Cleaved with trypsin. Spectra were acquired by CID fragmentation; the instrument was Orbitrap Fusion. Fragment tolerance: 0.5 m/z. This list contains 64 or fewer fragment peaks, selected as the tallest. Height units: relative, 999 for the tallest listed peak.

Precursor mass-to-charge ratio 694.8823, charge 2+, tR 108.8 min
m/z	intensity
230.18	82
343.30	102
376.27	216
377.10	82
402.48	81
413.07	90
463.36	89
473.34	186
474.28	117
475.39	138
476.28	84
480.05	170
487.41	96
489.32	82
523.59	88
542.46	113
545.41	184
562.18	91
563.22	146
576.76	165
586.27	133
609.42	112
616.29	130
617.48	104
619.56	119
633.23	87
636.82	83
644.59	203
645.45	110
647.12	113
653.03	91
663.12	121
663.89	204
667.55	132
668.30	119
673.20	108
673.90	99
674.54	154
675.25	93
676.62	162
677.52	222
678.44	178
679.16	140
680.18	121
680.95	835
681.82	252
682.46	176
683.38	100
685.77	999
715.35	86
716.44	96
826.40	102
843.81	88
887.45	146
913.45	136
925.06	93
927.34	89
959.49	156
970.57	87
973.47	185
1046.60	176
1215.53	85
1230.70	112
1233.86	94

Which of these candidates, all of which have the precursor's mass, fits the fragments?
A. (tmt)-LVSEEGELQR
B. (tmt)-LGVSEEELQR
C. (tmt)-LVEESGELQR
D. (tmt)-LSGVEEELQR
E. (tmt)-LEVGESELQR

Result: D, (tmt)-LSGVEEELQR.

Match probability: 0.99
Peak identities: 685.77 (precursor-H2O^2), 973.47 (b(7)), 545.41 (y(4)), 1046.60 (y(9)), 959.49 (y(8)), 674.54 (y(5)), 586.27 (b(4)), 343.30 (b(1)), 826.40 (b(6)-H2O), 487.41 (b(3)), 715.35 (b(5)), 402.48 (a(2) or y(6)^2)